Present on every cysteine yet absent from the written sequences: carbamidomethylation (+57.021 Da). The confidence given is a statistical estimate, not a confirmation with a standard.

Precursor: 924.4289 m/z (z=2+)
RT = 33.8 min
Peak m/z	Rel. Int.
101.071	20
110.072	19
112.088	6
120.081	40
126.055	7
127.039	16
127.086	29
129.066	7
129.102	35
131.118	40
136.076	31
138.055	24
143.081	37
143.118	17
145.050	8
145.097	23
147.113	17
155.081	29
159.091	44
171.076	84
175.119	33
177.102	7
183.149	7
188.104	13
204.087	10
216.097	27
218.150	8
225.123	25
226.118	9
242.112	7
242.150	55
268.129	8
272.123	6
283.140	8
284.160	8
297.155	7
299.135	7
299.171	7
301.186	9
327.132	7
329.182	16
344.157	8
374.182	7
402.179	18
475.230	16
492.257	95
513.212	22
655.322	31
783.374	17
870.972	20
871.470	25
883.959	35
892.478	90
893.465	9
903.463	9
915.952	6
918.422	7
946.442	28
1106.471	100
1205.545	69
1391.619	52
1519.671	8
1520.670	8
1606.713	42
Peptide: IQSGAWVCYQYPGYR
How sure: very high
Elemental formula: C85H118N22O23S
Monoisotopic mass: 1846.8461 Da
Matched intensity: 54%
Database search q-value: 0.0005
Source protein: Beta-crystallin A3 (CRYBA1, P05813)
Protein's organism: Homo sapiens
Order not fixed by the main ion series: I1-Q2, G4-A5, P12-Y14
Matched peaks: 1106.47 [y8], 492.26 [y4], 1205.55 [y9], 242.15 [b2], 1391.62 [y10], 159.09 [immonium W], 1606.71 [y13], 175.12 [y1], 136.08 [immonium Y], 655.32 [y5], 127.09 [int(PG-CO)], 155.08 [int(PG)], 946.44 [y7], 216.10 [int(QS)], 225.12 [b2-NH3], 101.07 [immonium Q], 402.18 [int(SGAW)], 783.37 [y6], 475.23 [y4-NH3], 329.18 [b3], 188.10 [int(QS-CO)], 301.19 [a3], 1520.67 [y12 iso1], 344.16 [int(QSGA)], 1519.67 [y12], 129.07 [int(GA)], 112.09 [immonium R-NH3]

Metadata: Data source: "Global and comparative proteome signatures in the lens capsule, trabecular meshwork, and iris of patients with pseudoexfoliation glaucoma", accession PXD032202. Sample origin: Homo sapiens. Experimental condition: clinical group: pseudoexfoliation glaucoma. Digest: trypsin. Spectra were acquired by HCD fragmentation; the instrument was Q Exactive.